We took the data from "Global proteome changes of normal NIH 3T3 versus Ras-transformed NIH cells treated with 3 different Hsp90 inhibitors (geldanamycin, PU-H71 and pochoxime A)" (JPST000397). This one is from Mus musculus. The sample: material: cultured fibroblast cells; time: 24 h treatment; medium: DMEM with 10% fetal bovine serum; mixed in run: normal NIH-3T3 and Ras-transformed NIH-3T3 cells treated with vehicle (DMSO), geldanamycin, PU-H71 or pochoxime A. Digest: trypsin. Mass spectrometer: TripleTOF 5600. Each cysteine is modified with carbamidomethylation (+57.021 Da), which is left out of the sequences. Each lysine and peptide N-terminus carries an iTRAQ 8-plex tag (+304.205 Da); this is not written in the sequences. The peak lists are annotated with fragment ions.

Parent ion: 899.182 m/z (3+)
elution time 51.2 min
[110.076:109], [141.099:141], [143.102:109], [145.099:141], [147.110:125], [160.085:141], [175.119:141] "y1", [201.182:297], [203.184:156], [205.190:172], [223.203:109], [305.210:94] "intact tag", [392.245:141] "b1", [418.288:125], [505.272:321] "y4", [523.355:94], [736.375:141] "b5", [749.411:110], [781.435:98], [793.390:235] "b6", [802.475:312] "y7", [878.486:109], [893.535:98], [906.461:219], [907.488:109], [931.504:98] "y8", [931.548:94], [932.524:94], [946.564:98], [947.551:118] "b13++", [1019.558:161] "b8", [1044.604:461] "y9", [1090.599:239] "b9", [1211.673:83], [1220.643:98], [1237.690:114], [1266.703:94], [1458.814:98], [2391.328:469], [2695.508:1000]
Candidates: {"SGGTEGLLAEKLEALITQTR": "almost certain"}
Formula: C103[13C]14H203N31[15N]2O38
Calculated mass: 2694.5377 Da
Backbone bonds with an ion: 10 of 19
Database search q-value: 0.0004
Source protein: Signal recognition particle subunit SRP68 (Srp68, Q8BMA6)
Residues: 266-285
Protein's organism: Mus musculus
Measured neutral mass: 2694.524 Da
Order not fixed by the main ion series: G2-E5, E10-K11, A14-I16, T17-T19